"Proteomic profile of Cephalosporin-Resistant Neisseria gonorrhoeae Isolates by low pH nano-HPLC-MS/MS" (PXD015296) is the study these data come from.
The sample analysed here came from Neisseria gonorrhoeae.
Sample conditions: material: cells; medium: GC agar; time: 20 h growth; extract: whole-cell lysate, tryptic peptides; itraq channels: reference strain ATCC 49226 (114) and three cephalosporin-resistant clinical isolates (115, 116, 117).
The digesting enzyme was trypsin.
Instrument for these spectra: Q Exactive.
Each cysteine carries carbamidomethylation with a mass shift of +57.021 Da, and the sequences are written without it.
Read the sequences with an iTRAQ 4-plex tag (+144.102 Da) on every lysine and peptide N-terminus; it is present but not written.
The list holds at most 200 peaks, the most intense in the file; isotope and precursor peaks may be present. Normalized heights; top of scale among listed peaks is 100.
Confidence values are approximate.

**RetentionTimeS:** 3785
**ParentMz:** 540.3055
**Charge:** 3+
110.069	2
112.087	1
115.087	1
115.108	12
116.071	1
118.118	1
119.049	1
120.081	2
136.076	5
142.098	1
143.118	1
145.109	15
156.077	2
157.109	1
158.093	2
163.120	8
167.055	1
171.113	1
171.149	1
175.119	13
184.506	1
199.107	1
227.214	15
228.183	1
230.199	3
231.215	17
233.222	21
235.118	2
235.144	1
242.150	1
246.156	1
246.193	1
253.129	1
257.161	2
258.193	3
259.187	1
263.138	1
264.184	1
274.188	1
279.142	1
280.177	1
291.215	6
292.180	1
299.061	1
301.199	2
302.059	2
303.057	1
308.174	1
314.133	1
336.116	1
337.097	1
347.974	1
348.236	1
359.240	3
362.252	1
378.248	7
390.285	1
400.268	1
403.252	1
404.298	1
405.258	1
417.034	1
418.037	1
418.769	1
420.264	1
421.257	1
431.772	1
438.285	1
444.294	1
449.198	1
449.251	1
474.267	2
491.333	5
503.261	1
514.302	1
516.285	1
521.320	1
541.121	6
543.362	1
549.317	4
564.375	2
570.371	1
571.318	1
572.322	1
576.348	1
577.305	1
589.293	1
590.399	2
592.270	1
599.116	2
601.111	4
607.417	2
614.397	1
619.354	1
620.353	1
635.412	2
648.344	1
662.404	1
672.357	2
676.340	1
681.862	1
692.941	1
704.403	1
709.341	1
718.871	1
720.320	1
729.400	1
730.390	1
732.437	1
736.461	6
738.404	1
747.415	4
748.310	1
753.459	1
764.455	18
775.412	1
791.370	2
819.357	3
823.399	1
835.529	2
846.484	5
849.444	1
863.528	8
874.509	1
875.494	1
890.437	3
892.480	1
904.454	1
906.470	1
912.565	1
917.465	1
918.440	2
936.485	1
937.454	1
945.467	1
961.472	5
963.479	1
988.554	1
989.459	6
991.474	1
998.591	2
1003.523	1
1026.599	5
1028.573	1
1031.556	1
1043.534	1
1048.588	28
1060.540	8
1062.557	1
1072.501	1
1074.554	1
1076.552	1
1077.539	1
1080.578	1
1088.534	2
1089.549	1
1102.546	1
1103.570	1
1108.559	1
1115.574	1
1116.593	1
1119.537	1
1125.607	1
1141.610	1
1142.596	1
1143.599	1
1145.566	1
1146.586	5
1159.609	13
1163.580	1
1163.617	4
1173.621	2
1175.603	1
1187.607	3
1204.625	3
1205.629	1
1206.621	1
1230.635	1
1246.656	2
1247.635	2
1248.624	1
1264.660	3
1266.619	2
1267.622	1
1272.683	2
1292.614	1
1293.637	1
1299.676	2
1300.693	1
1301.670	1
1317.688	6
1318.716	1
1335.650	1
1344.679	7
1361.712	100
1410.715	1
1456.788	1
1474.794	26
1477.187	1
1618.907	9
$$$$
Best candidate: IPTDNGLQAVAVVR, carrying a sodium ion in place of a proton (+21.982 Da) at an undetermined site (0.90)
From protein: Probable cytosol aminopeptidase (pepA, A0A1D3FVX5)
Protein positions: 51-64
Protein's organism: Neisseria gonorrhoeae
Neutral mass: 1617.895 Da
Explained peaks: y13 = 1361.712, tag ion = 145.109, y1 = 175.119, reporter ion = 115.108, p = 1618.907, y13-NH3 = 1344.679, y10 = 1026.599, y11-NH3 = 1146.586, y11 = 1163.617, y12 = 1264.660, a1 = 230.199, b1 = 258.193, y1-NH3 = 158.093, y12-NH3 = 1247.635, b11 = 1246.656, y13-H2O(2+) = 672.357, y2-NH3 = 257.161, y4 = 444.294, b10 = 1175.603, y6 = 614.397, imm. R-NH3 = 112.087, y5 = 543.362, y2 = 274.188, b3-H2O = 438.285, y9 = 912.565, int. PTD(na) = 336.116, int. AVA = 242.150, b9 = 1076.552, y1-H2O = 157.109